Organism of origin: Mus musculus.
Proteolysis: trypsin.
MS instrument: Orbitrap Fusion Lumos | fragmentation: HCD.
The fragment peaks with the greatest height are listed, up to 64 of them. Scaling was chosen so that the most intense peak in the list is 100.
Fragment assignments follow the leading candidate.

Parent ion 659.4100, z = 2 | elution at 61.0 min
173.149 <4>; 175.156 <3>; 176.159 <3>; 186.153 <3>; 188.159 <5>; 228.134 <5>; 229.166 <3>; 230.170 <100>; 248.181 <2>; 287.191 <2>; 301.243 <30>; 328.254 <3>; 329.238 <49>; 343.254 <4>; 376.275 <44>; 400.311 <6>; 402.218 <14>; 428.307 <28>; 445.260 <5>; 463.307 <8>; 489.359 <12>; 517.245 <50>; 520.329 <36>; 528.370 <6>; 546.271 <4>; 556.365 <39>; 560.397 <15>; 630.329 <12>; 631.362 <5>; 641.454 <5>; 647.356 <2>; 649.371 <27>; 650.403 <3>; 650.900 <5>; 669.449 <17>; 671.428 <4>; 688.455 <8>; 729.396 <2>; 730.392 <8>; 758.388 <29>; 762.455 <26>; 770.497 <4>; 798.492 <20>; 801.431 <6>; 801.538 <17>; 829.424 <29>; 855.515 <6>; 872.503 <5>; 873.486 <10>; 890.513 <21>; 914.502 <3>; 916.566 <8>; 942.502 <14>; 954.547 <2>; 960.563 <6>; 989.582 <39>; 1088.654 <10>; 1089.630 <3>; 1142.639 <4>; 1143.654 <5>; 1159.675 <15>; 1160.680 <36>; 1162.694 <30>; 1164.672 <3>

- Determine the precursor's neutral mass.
  Using (m/z − 1.00728) × 2, the mass is 1316.805 Da.

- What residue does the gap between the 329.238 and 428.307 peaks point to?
  Here the gap is 99.069, a match for valine (V) with its residue mass of 99.068.

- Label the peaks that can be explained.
  228.134	internal VQ
230.170	tag ion
301.243	a1
329.238	b1
376.275	y1
400.311	a2
428.307	b2
463.307	y2
520.329	y3
528.370	a3
556.365	b3
631.362	y4-H2O
641.454	a4
649.371	y4
650.403	prec-H2O++
650.900	prec-NH3++
669.449	b4
762.455	y5
770.497	a5
798.492	b5
855.515	b6
872.503	y6-H2O
873.486	y6-NH3
890.513	y6
989.582	y7

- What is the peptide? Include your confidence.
  (+229.16)-VVQLEGSK(+229.16) (prob. 99%)
Looks chimeric with: (+229.16)-GDDLQAIK(+229.16), charge 2, m/z 659.39; its peaks: b2 402.218, y2 489.359, b3 517.245, y3 560.397, b4 630.329, y4 688.455, b5 758.388, y5 801.538, b6 829.424, y6 916.566, b7 942.502